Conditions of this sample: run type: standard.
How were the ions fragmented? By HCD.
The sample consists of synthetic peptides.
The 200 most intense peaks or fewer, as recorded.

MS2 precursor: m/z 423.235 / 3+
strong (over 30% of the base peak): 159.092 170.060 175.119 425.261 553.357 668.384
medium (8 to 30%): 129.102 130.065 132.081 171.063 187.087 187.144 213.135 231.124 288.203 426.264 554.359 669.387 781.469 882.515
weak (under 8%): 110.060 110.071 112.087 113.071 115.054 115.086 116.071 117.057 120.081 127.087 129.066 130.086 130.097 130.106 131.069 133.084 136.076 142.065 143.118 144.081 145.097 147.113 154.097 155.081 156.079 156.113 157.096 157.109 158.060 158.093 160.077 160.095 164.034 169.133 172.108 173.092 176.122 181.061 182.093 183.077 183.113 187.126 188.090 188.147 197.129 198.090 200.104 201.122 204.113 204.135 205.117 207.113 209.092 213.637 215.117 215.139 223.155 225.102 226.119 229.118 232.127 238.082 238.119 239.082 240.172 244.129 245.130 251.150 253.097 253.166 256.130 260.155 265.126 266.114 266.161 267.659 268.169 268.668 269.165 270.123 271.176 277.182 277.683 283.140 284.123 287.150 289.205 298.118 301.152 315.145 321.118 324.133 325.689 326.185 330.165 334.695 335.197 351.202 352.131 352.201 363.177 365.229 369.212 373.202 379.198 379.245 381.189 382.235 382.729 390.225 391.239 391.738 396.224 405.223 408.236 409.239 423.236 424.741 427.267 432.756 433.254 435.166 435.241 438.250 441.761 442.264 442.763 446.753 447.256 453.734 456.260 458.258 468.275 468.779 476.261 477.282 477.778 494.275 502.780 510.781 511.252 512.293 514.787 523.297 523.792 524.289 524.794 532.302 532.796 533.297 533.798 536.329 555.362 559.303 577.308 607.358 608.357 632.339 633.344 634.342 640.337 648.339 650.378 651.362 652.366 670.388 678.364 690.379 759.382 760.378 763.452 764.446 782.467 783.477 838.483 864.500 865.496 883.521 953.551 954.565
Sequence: WQATLDKHLR [0.99]
Modified residues: none; Formula: C57H90N18O15; Share of listed intensity explained: 60%; Cleavages seen: 8 of 9
Explained peaks: 175.119: y1, 288.203: y2, 425.261: y3, 213.135: y3^2, 553.357: y4, 277.182: y4^2, 668.384: y5, 334.695: y5^2, 781.469: y6, 391.239: y6^2, 882.515: y7, 441.761: y7^2, 953.551: y8, 477.282: y8^2, 315.145: b2, 157.109: y1-18, 158.093: y1-17, 271.176: y2-17, 408.236: y3-17, 536.329: y4-17, 268.668: y4-17^2, 650.378: y5-18, 651.362: y5-17, 325.689: y5-18^2, 326.185: y5-17^2, 763.452: y6-18, 764.446: y6-17, 382.235: y6-18^2, 864.500: y7-18, 865.496: y7-17, 432.756: y7-18^2, 468.275: y8-18^2, 532.302: y9-18^2, 532.796: y9-17^2, 298.118: b2-17, 287.150: a2, 423.236: prec^3, 145.097: AT-28 internal, 155.081: AT-18 internal, 172.108: QA-28 internal, 173.092: AT internal, 187.144: TL-28 internal, 197.129: TL-18 internal, 200.104: QA internal, 201.122: LD-28 internal, 215.139: TL internal, 223.155: HL-28 internal, 229.118: LD internal, 244.129: DK internal, 251.150: HL internal, 266.161: KH internal, 283.140: QAT-18 internal, 301.152: QAT internal, 330.165: TLD internal, 379.245: KHL internal, 381.189: DKH internal, 458.258: TLDK internal, 494.275: LDKH internal, 110.071: immonium H, 112.087: immonium R-17, 159.092: immonium W, 160.095: immonium W M+1, 176.122: y1 M+1, 188.147: TL-28 internal M+1, 213.637: y3^2 M+1, 245.130: DK internal M+1, 277.683: y4^2 M+1, 289.205: y2 M+1, 335.197: y5^2 M+1, 391.738: y6^2 M+1, 409.239: y3-17 M+1, 426.264: y3 M+1, 427.267: y3 M+2, 433.254: y7-18^2 M+1, 442.264: y7^2 M+1, 442.763: y7^2 M+2, 468.779: y8-18^2 M+1, 533.297: y9-17^2 M+1, 533.798: y9-17^2 M+2, 554.359: y4 M+1, 555.362: y4 M+2, 652.366: y5-17 M+1, 669.387: y5 M+1, 670.388: y5 M+2, 782.467: y6 M+1, 783.477: y6 M+2, 883.521: y7 M+1